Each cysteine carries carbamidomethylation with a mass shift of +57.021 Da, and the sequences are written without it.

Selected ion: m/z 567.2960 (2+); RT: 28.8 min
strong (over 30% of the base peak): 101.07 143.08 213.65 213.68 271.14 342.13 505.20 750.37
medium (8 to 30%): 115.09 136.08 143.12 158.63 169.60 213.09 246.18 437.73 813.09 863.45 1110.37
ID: AAQIPDEYVK
How sure: fairly high, 90%
Mods: none | Monoisotopic mass: 1132.5764 Da | Precursor mass error: +0.9 ppm | Matched intensity: 56% | Bonds covered: 4 of 9 | Protein: Probable acyl-CoA dehydrogenase FadE10 (fadE10, P9WQF7) | Position in protein: 79-88 | Protein's organism: Mycobacterium tuberculosis | Order not fixed by the main ion series: P5-Y8, V9-K10
Fragment ions: 101.07 -> imm. Q, 115.09 -> a2, 136.08 -> imm. Y, 143.08 -> b2, 246.18 -> y2, 271.14 -> b3, 342.13 -> int PDE, 750.37 -> y6, 863.45 -> y7

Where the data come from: The sample analysed here came from Mycobacterium tuberculosis. Proteogenomic and multi-omics characterisation of Mycobacterium tuberculosis strain RUS_B0, a representative of the Beijing B0/W148 cluster, compared with reference strain H37Rv. Label-free proteomics of cultured cells was combined with genome and RNA-seq data to find expression differences, correct gene start sites and identify new genes; the H37Rv proteome came from a separate dataset. Sample conditions: material: cells; medium: Middlebrook 7H9 with OADC; extract: whole-cell lysate, in-gel trypsin digest. Proteolytic enzyme: trypsin. Spectra from Q Exactive.